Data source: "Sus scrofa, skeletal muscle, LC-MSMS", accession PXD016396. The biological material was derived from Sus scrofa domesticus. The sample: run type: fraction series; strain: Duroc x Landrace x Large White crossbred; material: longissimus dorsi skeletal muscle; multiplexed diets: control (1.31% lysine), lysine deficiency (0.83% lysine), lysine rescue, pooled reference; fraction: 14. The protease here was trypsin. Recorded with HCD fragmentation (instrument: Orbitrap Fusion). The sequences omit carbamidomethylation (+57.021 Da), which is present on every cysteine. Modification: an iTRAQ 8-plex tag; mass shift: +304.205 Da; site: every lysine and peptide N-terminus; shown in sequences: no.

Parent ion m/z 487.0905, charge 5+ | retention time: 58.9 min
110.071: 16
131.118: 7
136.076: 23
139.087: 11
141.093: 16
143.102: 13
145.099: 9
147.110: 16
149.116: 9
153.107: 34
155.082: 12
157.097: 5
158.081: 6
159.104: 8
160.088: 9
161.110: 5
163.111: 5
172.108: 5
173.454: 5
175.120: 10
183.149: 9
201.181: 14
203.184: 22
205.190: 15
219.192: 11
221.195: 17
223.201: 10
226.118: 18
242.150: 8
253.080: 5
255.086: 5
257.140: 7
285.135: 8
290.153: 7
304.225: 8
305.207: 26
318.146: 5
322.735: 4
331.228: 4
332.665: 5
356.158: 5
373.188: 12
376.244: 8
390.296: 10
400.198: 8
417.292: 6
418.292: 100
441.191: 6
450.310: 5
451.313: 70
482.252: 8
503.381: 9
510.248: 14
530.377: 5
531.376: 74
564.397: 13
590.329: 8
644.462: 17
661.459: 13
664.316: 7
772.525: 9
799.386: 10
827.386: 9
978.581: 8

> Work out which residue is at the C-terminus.
K, that is, lysine.

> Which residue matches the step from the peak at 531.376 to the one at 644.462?
The step is 113.086; leucine or isoleucine (L/I) has residue mass 113.084 and matches it.

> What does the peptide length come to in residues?
16 residues in total.

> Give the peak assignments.
- b1, 418.292
- b2, 531.376
- y1, 451.313
- tag ion, 305.207
- imm Y, 136.076
- int. PQ, 226.118
- b3, 644.462
- imm H, 110.071
- y3, 661.459
- y2, 564.397
- int. PG, 155.082
- a1, 390.296
- a2, 503.381
- b4, 772.525
- int. LQ, 242.150
- y6, 978.581
- int. PQFHPG, 664.316
- y3++, 331.228

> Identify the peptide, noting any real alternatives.
LLLQATPQFHPGYPLK, high

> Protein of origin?
Titin (A0A480SN35), residues 25395 to 25410; number of other genes with the same peptide: 18.